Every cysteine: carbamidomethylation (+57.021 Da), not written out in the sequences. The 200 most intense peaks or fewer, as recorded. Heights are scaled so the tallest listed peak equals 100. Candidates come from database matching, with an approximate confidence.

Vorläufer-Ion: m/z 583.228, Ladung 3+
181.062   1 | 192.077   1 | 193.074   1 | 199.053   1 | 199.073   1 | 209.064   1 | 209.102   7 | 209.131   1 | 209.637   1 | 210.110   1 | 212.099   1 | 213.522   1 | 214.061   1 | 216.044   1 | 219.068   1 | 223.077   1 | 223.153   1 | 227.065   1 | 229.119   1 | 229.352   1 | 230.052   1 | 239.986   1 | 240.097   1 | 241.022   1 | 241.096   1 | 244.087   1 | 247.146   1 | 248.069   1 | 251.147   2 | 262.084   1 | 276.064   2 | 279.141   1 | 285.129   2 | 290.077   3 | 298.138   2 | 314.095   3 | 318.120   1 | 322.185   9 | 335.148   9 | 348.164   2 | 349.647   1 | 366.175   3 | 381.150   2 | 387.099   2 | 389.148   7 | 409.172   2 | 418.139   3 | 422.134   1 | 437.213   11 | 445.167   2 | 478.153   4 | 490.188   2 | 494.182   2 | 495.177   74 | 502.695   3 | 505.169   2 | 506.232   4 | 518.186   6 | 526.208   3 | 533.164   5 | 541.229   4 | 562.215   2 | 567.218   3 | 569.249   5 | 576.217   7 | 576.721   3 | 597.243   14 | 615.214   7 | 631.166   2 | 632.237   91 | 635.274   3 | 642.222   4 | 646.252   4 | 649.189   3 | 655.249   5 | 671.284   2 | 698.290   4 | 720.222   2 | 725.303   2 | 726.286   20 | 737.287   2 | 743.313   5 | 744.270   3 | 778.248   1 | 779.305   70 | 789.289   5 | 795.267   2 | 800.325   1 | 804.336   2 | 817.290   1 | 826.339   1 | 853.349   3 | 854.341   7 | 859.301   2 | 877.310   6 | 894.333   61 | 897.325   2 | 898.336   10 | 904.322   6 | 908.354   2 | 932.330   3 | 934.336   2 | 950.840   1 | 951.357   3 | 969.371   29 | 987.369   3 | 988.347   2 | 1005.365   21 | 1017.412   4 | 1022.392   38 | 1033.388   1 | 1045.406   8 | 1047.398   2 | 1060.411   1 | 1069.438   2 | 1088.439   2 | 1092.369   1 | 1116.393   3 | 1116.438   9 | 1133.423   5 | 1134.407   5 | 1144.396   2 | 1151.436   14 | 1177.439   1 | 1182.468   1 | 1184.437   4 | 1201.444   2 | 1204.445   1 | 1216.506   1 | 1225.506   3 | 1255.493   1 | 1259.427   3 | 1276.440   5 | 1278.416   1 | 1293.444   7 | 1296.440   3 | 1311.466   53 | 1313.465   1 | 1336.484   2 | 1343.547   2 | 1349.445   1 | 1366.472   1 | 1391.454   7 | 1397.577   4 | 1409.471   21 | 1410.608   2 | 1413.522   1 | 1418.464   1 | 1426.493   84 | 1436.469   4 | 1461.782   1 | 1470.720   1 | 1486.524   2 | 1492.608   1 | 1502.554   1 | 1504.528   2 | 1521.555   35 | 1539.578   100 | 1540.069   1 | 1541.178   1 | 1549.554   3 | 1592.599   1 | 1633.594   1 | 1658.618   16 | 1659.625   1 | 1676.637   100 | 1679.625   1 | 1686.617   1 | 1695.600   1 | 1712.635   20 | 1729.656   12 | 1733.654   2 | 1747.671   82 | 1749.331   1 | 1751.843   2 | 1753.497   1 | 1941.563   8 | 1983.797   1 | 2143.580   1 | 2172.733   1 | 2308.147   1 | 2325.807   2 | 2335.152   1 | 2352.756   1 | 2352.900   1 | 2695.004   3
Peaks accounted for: 335.148 is y2; 495.177 is y3; 632.237 is y4; 779.305 is y5; 894.333 is y6; 1022.392 is y7; 1151.436 is y8; 576.217 is y8++; 1311.466 is y9; 1426.493 is y10; 1539.578 is y11; 1676.637 is y12; 209.102 is b2; 322.185 is b3; 437.213 is b4; 597.243 is b5; 726.286 is b6; 854.341 is b7; 969.371 is b8; 1116.438 is b9; 1413.522 is b11; 318.120 is y2-NH3; 478.153 is y3-NH3; 615.214 is y4-NH3; 877.310 is y6-NH3; 1005.365 is y7-NH3; 502.695 is y7-H2O++; 1133.423 is y8-H2O; 1134.407 is y8-NH3; 567.218 is y8-H2O++; 1293.444 is y9-H2O; 1409.471 is y10-NH3; 1521.555 is y11-H2O; 1658.618 is y12-H2O; 951.357 is b8-H2O; 569.249 is a5; 698.290 is a6; 1088.439 is a9; 1747.671 is precursor; 223.153 is HL-CO internal; 229.119 is LD internal; 248.069 is DC-CO internal; 251.147 is HL internal; 276.064 is DC internal; 366.175 is HLD internal; 389.148 is LDC internal; 418.139 is CEQ internal; 445.167 is FHC internal; 518.186 is LDCE internal; 526.208 is HLDC internal; 533.164 is DCEQ internal; 576.721 is y8++ M+1; 1659.625 is y12-H2O M+1
Rank 1: AHLDCEQDFHCCR
P(correct): 0.99
Molecular formula: C69H102N24O24S3; Backbone bonds with an ion: 11 of 12; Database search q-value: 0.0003; Observed mass: 1746.662 Da

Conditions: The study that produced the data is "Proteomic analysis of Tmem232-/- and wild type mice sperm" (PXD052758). The sample originates from Mus musculus. Sample conditions: material: sperm from caudal epididymis; time: 8 weeks old; multiplexed genotypes: Tmem232 knockout and wild type. Peptides were generated by digestion with trypsin. Run on timsTOF Pro. These are deconvoluted peaks, so an ion of higher charge, the precursor included, can appear at its 1+ m/z.